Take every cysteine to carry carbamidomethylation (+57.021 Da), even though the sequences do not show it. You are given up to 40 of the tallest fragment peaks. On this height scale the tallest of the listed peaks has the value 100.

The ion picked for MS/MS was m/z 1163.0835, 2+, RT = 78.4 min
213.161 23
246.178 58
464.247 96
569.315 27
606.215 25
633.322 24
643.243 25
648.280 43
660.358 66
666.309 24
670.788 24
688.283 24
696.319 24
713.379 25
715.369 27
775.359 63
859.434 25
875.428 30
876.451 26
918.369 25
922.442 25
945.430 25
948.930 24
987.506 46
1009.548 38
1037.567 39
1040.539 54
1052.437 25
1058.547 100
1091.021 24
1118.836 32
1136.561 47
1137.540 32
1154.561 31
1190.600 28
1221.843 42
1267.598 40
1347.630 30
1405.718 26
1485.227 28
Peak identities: 464.247 y4, 660.358 y6, 876.451 y8, 1136.561 y10, 1267.598 y11, 775.359 b6, 987.506 b8, 1058.547 b9, 1040.539 b9-H2O, 1154.561 precursor-NH3++, 213.161 internal VL
Interpretation: W(+31.99)LDTQVVLAMPYDTPVPGYK
Probability: 35%

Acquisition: Sample source (organism): Homo sapiens. Sample details: material: esophagogastric junction tissue. The protein sample was treated with trypsin for digestion. Instrument | autoflex.